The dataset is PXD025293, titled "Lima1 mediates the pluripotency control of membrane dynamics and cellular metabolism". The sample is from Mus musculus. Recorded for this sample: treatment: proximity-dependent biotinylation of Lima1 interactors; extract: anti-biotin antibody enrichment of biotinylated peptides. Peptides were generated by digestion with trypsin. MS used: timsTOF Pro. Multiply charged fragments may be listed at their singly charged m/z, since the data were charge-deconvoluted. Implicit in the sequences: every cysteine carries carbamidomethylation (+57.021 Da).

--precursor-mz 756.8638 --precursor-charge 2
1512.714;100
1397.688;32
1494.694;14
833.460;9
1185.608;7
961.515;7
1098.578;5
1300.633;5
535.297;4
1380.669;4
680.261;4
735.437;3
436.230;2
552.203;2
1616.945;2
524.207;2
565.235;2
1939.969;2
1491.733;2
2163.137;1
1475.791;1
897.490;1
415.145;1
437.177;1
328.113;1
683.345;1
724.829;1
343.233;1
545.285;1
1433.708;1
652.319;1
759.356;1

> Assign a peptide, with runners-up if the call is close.
DPDSHQGQIVFNR [99%]

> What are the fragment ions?
b3 at 328.113; b4 at 415.145; y3 at 436.230; PDSH internal at 437.177; a5 at 524.207; y4 at 535.297; b5 at 552.203; PDSHQ internal at 565.235; b6 at 680.261; y7 at 833.460; y8 at 961.515; y9 at 1098.578; y10 at 1185.608; y11 at 1300.633; y12-17 at 1380.669; y12 at 1397.688; prec at 1512.714

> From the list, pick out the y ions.
y3, y4, y7, y8, y9, y10, y11 and y12.

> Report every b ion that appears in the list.
b3, b4, b5 and b6.

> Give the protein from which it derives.
Glutamine--tRNA ligase (Qars1, Q8BML9), residues 752 to 764.